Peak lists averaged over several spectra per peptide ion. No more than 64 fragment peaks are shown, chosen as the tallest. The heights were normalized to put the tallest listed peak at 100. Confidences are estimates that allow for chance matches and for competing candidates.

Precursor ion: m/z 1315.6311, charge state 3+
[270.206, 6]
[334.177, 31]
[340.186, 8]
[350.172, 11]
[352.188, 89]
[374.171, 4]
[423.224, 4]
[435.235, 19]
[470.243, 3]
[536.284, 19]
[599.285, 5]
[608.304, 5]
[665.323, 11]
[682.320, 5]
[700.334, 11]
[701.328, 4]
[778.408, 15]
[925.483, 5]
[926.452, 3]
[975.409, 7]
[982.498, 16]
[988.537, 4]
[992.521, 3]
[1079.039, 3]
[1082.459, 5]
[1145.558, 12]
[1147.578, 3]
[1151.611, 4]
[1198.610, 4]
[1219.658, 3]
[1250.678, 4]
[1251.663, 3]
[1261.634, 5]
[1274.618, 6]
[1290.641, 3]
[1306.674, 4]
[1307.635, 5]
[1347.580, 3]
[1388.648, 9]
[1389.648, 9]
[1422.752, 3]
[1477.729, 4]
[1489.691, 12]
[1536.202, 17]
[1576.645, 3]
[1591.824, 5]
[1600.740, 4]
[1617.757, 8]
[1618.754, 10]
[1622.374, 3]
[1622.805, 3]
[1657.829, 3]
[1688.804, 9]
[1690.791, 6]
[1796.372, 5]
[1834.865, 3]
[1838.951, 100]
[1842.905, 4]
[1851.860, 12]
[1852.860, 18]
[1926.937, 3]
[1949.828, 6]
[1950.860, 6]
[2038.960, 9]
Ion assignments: [(435.235, "y3"), (536.284, "y4"), (665.323, "y5"), (778.408, "y6"), (925.483, "y7"), (982.498, "y8"), (1145.558, "y9"), (1274.618, "y10"), (1389.648, "y11"), (1618.754, "y13"), (1852.860, "y15"), (2038.960, "y17"), (1290.641, "y22++"), (470.243, "b4"), (599.285, "b5"), (700.334, "b6"), (926.452, "b8"), (1591.824, "b15"), (1600.740, "y13-H2O"), (1834.865, "y15-H2O"), (682.320, "b6-H2O"), (1688.804, "b16-H2O"), (334.177, "internal VYA"), (340.186, "internal PIE"), (350.172, "internal SVY"), (701.328, "b6 iso1")]
Candidates:
1. VC(+57.02)PIETPEGPN(+0.98)IGLIN(+0.98)SLSVYAQTN(+0.98)EYGFLETPYR [85%]
2. VC(+57.02)PIETPEGPN(+0.98)IGLIN(+0.98)SLSVYAQ(+0.98)TNEYGFLETPYR [10%]
Modifications: carbamidomethylation on C2, deamidation on N11, deamidation on N16 and deamidation on N25
Cleavages seen: 18 of 34
Protein: DNA-directed RNA polymerase subunit beta (rpoB, P0A8V2)
Species: Escherichia coli
Order not shown by the fragments: V1-I4, P7-E8, G9-G13, N16-L18, S19-V20, Y21-A22, Q23-T24, P33-R35

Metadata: Species sampled: Escherichia coli. Ions fragmented via HCD.